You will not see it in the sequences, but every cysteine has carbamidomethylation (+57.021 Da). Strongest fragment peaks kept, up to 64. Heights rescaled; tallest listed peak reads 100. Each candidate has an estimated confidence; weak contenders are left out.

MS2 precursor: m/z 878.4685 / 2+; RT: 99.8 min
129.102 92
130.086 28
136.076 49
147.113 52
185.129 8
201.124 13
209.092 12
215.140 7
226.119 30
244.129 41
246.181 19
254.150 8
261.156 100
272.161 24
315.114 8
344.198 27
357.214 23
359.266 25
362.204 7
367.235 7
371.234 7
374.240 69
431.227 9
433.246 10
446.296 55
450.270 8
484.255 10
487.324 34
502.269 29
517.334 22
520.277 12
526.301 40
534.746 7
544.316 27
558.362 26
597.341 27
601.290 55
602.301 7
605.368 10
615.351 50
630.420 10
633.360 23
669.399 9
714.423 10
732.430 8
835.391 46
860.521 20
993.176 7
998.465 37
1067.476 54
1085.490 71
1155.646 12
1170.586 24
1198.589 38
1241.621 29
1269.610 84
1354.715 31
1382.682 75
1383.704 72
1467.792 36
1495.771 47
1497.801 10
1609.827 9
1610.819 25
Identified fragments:
y1 +K: 147.11
y2 +N: 261.16
y3 +L: 374.24
y4 +L: 487.32
y5 +A: 558.36
y10: 1155.65
b5: 601.29
b7 +YA: 835.39
b8 +Y: 998.47
b9 +S: 1085.49
b10 +I: 1198.59
b11 +A: 1269.61
b12 +L: 1382.68
b13 +L: 1495.77
b14 +N: 1609.83
y1-H2O: 129.10
y1-NH3: 130.09
y2-NH3: 244.13
y3-NH3: 357.21
b9-H2O: 1067.48
b9-NH3++: 534.75
a3: 371.23
a10: 1170.59
a11: 1241.62
a13: 1467.79
int(IA): 185.13
int(SI): 201.12
int(SIA-H2O): 254.15
int(SIA): 272.16
imm(Y): 136.08
Proposed sequence: RLESDYAYSIALLNK
Estimated probability: 0.99
Competing matches: n/a
Monoisotopic mass: 1754.9203 Da
Explained intensity: 64%
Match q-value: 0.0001
Protein match: Efflux RND transporter periplasmic adaptor subunit HefB (hefB, A0A7K1P0V9)
Position in protein: 111-125
Residues the ladder does not order: R1-D5, Y6-A7

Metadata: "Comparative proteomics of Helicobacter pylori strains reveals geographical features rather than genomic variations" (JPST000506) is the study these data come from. Recorded for this sample: organism: Helicobacter pylori. Proteins were digested with trypsin.